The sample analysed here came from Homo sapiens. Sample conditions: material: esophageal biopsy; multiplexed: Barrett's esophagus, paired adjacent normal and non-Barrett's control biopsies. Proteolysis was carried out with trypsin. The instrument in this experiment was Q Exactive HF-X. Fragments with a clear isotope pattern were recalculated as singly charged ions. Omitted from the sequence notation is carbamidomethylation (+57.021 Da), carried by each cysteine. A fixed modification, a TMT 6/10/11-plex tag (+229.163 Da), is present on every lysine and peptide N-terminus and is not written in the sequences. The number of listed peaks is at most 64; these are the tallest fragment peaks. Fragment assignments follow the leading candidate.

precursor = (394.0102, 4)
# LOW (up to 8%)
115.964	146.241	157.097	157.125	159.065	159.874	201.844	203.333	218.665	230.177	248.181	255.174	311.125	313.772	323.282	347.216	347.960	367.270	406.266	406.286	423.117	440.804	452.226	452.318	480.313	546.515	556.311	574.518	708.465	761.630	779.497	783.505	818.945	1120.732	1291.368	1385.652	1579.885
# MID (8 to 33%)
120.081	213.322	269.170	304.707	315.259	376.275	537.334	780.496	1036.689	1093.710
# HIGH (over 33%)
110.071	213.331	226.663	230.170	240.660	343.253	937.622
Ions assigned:
376.275	y(1)
367.270	y(2)(2+)
440.804	y(3)(2+)
937.622	y(4)
1036.689	y(5)
1093.710	y(6)
343.253	b(1)
480.313	b(2)
240.660	b(2)(2+)
537.334	b(3)
269.170	b(3)(2+)
347.216	b(5)(2+)
315.259	a(1)
452.318	a(2)
157.097	internal GV
110.071	imm. H
120.081	imm. F
230.170	whole tag
Peptide candidates:
1. IHGVGFKK	0.99
Elemental formula: C66[13C]12H128N15[15N]3O15 | Monoisotopic mass: 1572.0120 Da | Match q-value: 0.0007 | Protein match: Large ribosomal subunit protein eL31 (RPL31, P62899) | Location: 33-40 | Measured neutral mass: 1572.012 Da